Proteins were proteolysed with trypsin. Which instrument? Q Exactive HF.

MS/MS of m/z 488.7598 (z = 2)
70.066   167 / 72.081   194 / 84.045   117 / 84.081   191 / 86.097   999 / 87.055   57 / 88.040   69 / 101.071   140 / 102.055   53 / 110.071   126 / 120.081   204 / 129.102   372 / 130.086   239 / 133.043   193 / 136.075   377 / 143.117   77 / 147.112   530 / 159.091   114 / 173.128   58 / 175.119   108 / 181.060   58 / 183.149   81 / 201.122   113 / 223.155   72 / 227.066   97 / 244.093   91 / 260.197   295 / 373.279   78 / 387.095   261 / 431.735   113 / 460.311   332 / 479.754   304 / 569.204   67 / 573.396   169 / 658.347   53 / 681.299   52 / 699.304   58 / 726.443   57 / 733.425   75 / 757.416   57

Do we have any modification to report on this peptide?
Yes, it has carbamidomethylation on C3.

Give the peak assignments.
y1 +K	147.112
y2 +L	260.197
y3 +L	373.279
y4 +S	460.311
y5 +L	573.396
y6 +C[Carbamidomethyl]	733.425
b2 +QD	244.093
y1-H2O	129.102
y1-NH3	130.086
b2-NH3	227.066
b3-NH3	387.095
a1	101.071
prec-H2O++	479.754
int LS-CO	173.128
int LS	201.122
Imm-Q-NH3	84.045
Imm-K-NH3	84.081
Imm-L/I	86.097
Imm-D	88.040
Imm-C(cam)	133.043

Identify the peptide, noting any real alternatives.
QDC[Carbamidomethyl]LSLLK
Estimated probability: 99%

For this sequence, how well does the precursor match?
Theoretical m/z 488.7602; mass error -0.9 ppm.